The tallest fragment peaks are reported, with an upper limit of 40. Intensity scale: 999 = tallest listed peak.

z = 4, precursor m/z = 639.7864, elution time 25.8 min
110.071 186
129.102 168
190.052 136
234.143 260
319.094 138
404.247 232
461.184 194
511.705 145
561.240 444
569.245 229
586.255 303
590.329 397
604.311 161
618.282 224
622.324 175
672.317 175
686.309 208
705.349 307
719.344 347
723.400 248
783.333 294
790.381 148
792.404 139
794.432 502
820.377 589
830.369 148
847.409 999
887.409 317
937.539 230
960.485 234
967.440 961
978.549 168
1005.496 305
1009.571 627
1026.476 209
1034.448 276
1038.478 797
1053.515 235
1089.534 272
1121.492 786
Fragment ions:
y2: 234.143
y4: 404.247
y5: 590.329
y6: 705.349
y7: 820.377
y8: 967.440
y9: 1038.478
b6: 622.324
b10^2: 561.240
b12^2: 686.309
y1-18: 129.102
b6-18: 604.311
imm(H): 110.071
First choice: VTHNGLC[+57.0215]HSDLHM[+15.9949]AFDDWGISK 0.90
Modifications: carbamidomethylation on C7 and oxidation on M13; Elemental formula: C110H162N32O35S2; Monoisotopic mass: 2555.1322 Da; Precursor error: -6.1 ppm; Explained intensity: 38%; Bond coverage: 10 of 21; Residues whose order the peaks leave open: V1-L6, C7-D10, L11-H12, G19-I20, S21-K22

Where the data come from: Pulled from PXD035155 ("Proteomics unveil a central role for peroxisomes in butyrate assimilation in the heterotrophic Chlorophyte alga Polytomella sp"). In terms of species, the sample is from Polytomella sp. SAG 198.80. The sample: strain: SAG 198.80; material: cells; medium: HAP medium with acetate (1 gC/L); time: exponential growth phase. enzyme=trypsin. The instrument was Q Exactive HF.